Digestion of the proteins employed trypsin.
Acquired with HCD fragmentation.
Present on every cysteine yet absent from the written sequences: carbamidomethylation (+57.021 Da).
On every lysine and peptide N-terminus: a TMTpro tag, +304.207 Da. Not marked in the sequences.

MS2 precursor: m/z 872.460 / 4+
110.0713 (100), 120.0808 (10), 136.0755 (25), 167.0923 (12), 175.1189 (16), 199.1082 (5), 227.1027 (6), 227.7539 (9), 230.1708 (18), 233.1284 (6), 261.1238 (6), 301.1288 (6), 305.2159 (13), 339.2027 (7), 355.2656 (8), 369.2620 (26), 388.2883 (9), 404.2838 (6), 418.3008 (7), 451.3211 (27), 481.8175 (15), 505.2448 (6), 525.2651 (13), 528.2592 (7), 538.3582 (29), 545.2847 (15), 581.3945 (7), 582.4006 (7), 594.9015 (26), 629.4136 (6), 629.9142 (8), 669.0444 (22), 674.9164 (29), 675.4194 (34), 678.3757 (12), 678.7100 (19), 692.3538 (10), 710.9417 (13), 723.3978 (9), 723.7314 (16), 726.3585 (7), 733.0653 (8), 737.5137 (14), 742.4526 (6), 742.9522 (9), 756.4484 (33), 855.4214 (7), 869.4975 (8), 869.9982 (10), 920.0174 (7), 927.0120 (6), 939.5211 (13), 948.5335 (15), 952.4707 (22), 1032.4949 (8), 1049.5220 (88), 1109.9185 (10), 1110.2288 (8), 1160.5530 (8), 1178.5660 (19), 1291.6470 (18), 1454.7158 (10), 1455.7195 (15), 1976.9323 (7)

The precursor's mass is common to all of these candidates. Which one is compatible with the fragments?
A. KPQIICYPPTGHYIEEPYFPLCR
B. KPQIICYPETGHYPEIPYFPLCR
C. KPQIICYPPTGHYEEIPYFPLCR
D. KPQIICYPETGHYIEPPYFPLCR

Option D. Tally of matched b and y ions: 12 for A, 18 for B, 12 for C and 21 for D.

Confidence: very strong, 99%
Fragment annotation: imm(H) 110.0713 | imm(F) 120.0808 | imm(Y) 136.0755 | y1 175.1189 | int PE-CO 199.1082 | int PE 227.1027 | int YP-CO 233.1284 | int YP 261.1238 | int HY 301.1288 | tag ion 305.2159 | int PQI 339.2027 | b1++ 369.2620 | b3++ 481.8175 | int PPYF 505.2448 | y8++ 525.2651 | y4-NH3 528.2592 | b4++ 538.3582 | y4 545.2847 | b5++ 594.9015 | b6++ 674.9164 | b6++ iso1 675.4194 | b12+++ 678.3757 | b12+++ iso1 678.7100 | y5 692.3538 | b1 737.5137 | b7++ 756.4484 | y6 855.4214 | b9++ 869.4975 | b9++ iso1 869.9982 | b10++ 920.0174 | b11-H2O++ 939.5211 | b11++ 948.5335 | y7 952.4707 | y8-NH3 1032.4949 | y8 1049.5220 | y9-H2O 1160.5530 | y9 1178.5660 | y10 1291.6470 | y11 1454.7158 | y11 iso1 1455.7195